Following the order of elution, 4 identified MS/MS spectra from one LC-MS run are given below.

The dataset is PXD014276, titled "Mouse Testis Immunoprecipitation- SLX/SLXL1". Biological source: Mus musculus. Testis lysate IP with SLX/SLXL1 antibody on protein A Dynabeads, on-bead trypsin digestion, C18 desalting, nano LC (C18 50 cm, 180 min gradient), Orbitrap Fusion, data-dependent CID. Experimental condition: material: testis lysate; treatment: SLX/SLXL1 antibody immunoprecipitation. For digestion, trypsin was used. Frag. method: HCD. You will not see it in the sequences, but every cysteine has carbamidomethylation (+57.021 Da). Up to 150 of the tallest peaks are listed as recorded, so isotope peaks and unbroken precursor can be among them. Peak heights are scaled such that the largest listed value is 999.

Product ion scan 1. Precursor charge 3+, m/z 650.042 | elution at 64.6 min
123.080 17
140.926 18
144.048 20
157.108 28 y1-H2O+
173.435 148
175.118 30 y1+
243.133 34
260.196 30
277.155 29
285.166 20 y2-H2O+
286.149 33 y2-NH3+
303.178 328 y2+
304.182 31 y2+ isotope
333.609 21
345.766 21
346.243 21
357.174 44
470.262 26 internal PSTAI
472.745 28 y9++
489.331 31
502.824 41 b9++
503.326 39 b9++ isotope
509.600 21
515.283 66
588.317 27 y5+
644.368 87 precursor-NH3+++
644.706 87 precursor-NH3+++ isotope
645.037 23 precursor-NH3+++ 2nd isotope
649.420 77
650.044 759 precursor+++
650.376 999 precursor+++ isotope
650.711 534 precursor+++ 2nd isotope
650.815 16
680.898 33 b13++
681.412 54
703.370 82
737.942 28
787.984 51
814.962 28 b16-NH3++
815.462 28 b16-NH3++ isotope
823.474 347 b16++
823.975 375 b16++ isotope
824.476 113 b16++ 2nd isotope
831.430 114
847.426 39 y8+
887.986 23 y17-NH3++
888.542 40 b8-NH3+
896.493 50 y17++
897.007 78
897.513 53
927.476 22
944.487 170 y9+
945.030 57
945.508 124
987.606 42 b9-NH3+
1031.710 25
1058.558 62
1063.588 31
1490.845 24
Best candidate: RPLRPVSVVPSTAIGDQR (prob. 0.90)
Monoisotopic mass: 1947.1014 Da
Intensity explained: 76%
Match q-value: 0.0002

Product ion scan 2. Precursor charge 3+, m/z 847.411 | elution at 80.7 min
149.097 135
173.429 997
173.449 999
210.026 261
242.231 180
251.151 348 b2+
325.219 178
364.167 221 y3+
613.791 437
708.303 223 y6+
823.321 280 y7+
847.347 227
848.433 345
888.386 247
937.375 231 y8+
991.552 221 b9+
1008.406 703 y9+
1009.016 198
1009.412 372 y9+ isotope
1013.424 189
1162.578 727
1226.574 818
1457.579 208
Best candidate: LHANLTVNQLSQNVANDSQECGK (prob. 0.90)
Monoisotopic mass: 2539.2085 Da
Intensity explained: 30%
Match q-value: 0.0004

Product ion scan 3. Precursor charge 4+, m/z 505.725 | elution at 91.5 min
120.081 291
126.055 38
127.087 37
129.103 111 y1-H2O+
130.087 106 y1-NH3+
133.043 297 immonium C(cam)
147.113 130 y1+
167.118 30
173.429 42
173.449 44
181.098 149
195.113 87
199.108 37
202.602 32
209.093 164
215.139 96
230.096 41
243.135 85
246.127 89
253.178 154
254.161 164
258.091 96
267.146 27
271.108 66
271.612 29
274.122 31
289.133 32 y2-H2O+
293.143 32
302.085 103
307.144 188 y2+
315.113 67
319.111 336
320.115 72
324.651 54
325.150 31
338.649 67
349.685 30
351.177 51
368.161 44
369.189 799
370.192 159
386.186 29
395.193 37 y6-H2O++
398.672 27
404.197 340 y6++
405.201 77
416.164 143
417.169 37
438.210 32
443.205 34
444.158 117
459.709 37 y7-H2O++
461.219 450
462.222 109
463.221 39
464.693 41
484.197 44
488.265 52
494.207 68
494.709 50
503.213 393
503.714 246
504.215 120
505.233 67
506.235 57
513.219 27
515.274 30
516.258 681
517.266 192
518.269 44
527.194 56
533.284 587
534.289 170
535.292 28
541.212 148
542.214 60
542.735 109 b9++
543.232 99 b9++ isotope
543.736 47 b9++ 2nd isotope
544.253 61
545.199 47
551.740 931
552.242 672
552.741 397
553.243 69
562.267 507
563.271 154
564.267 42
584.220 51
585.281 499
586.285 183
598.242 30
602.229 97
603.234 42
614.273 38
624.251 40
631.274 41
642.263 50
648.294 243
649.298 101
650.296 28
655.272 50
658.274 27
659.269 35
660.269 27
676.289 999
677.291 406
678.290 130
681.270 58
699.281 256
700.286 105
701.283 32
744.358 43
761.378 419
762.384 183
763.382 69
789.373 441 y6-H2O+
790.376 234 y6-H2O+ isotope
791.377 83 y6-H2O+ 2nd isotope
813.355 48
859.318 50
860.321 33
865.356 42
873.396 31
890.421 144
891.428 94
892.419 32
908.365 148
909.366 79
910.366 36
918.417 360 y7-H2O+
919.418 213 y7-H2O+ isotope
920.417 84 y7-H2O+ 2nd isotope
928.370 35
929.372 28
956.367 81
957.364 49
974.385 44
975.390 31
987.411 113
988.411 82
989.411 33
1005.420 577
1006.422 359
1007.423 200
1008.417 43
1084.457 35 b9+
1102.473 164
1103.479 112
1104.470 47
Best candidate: GLM[Oxidation]CPDHKEEVTHYCK (prob. 0.85); else none of these (prob. 0.15)
Monoisotopic mass: 2018.8649 Da
Intensity explained: 14%
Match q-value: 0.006

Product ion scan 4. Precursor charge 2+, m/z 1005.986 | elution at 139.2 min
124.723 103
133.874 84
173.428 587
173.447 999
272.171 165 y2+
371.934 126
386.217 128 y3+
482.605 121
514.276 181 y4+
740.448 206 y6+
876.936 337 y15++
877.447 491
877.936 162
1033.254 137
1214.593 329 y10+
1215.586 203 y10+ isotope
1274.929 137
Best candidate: [Gln->pyro-Glu]-QFPPCALTEEDLIQNPR (prob. 0.90)
Monoisotopic mass: 2009.9517 Da
Intensity explained: 34%
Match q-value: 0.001